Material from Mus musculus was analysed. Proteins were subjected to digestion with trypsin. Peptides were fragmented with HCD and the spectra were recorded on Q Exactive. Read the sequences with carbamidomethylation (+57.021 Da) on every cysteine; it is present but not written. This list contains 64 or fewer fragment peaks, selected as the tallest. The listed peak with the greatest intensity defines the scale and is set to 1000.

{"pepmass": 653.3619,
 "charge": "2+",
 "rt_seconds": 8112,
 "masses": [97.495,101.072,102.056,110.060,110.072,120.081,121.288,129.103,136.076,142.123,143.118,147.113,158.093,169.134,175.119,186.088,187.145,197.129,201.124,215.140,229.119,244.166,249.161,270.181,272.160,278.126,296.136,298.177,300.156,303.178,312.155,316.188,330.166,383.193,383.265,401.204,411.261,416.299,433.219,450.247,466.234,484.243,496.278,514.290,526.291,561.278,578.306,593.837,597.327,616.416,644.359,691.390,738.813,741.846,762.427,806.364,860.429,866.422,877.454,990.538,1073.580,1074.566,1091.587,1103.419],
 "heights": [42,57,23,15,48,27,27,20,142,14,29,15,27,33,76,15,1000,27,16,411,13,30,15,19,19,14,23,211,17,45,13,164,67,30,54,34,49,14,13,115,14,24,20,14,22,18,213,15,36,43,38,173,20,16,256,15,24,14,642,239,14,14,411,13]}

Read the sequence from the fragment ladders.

Neutral mass 1304.709 Da (precursor m/z 653.3619, 2+).

y series (read from the C-terminus; start 19.018, water plus a proton):
y1 175.119: +156.101 = R
y2 303.178: +128.059 = Q
y3 450.247: +147.069 = F
y4 578.306: +128.059 = Q
y5 691.390: +113.084 = L/I
y6 762.427: +71.037 = A
y7 877.454: +115.027 = D
y8 990.538: +113.084 = L/I
y9 1091.587: +101.049 = T
The whole peptide (MH+) lies 214.13 above the last y ion, matching maybe L/I + T; order not shown

b ions in order from the N-terminus, measured from a proton (1.007):
b2 215.140: +214.133 = maybe L/I + T; order not shown
b3 316.188: +101.048 = T

Reading, N- to C-terminus: (214.133 Da)TLDALQFQR (unresolved stretches are given as masses). I and L are not distinguished.

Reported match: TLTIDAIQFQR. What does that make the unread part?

214.133: TL, 214.132 by calculation
The whole peptide comes to 1304.709 Da, against 1304.709 measured.

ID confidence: confident
Assigned peaks: 101.072: Q immonium, 120.081: F immonium, 158.093: y1-17, 175.119: y1, 187.145: a2, 197.129: b2-18, 201.124: int(ID-28), 215.140: b2, 229.119: int(ID), 298.177: b3-18, 300.156: int(IDA), 303.178: y2, 312.155: int(TID-18), 316.188: b3, 330.166: int(TID), 401.204: int(TIDA), 411.261: b4-18, 433.219: y3-17, 450.247: y3, 526.291: b5-18, 561.278: y4-17, 578.306: y4, 593.837: y10-18^2+, 597.327: b6-18, 644.359: precursor-18^2+, 691.390: y5, 762.427: y6, 860.429: y7-17, 877.454: y7, 990.538: y8, 1073.580: y9-18, 1074.566: y9-17, 1091.587: y9